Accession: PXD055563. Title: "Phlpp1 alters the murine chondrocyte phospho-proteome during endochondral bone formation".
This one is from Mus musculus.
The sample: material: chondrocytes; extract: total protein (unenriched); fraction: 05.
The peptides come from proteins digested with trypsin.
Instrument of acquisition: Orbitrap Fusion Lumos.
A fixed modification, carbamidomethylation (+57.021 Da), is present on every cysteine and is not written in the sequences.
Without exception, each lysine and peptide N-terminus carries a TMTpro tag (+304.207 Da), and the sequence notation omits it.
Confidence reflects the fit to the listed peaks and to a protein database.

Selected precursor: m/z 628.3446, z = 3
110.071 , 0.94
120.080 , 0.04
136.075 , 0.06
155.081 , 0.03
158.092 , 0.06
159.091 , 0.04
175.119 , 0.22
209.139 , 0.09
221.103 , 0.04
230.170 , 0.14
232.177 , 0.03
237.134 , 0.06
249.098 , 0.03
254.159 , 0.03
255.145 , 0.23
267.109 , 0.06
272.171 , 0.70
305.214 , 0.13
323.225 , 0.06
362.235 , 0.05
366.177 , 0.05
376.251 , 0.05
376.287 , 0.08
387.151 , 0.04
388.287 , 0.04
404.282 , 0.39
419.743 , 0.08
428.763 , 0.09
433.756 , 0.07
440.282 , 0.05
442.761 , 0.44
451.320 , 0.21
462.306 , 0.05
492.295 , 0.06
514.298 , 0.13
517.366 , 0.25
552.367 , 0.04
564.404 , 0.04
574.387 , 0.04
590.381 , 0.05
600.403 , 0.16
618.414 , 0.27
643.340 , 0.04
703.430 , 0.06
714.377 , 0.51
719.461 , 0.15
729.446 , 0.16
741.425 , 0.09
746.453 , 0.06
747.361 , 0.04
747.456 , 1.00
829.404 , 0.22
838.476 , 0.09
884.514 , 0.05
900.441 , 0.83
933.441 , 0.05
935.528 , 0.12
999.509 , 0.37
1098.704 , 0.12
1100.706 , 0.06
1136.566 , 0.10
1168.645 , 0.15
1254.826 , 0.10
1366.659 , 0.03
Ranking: {"VLTEHVADAELEPR": "99%"}
Mods: only the fixed ones | Molecular formula: C76[13C]7H136N20[15N]2O27 | Mass error: -0.1 ppm | Intensity explained: 79% | Cleavages seen: 12 of 13 | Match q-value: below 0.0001 | Taxon: Mus musculus | Neutral mass: 1882.012 Da
Peaks accounted for:
110.071 , 0.94 = immonium H
120.080 , 0.04 = ?
136.075 , 0.06 = ?
155.081 , 0.03 = ?
158.092 , 0.06 = y1-NH3
159.091 , 0.04 = ?
175.119 , 0.22 = y1
209.139 , 0.09 = int(HV-CO)
221.103 , 0.04 = ?
230.170 , 0.14 = ?
232.177 , 0.03 = ?
237.134 , 0.06 = int(HV)
249.098 , 0.03 = int(EH-H2O)
254.159 , 0.03 = y2-H2O
255.145 , 0.23 = y2-NH3
267.109 , 0.06 = int(EH)
272.171 , 0.70 = y2
305.214 , 0.13 = whole tag
323.225 , 0.06 = ?
362.235 , 0.05 = ?
366.177 , 0.05 = int(EHV)
376.251 , 0.05 = ?
376.287 , 0.08 = a1
387.151 , 0.04 = int(ADAE)
388.287 , 0.04 = ?
404.282 , 0.39 = b1
419.743 , 0.08 = ?
428.763 , 0.09 = ?
433.756 , 0.07 = b5-H2O++
440.282 , 0.05 = ?
442.761 , 0.44 = b5++
451.320 , 0.21 = ?
462.306 , 0.05 = ?
492.295 , 0.06 = b6++
514.298 , 0.13 = y4
517.366 , 0.25 = b2
552.367 , 0.04 = ?
564.404 , 0.04 = ?
574.387 , 0.04 = ?
590.381 , 0.05 = ?
600.403 , 0.16 = b3-H2O
618.414 , 0.27 = b3
643.340 , 0.04 = y5
703.430 , 0.06 = ?
714.377 , 0.51 = y6
719.461 , 0.15 = a4
729.446 , 0.16 = b4-H2O
741.425 , 0.09 = ?
746.453 , 0.06 = ?
747.361 , 0.04 = ?
747.456 , 1.00 = b4
829.404 , 0.22 = y7
838.476 , 0.09 = ?
884.514 , 0.05 = b5
900.441 , 0.83 = y8
933.441 , 0.05 = ?
935.528 , 0.12 = ?
999.509 , 0.37 = y9
1098.704 , 0.12 = ?
1100.706 , 0.06 = ?
1136.566 , 0.10 = y10
1168.645 , 0.15 = ?
1254.826 , 0.10 = ?
1366.659 , 0.03 = y12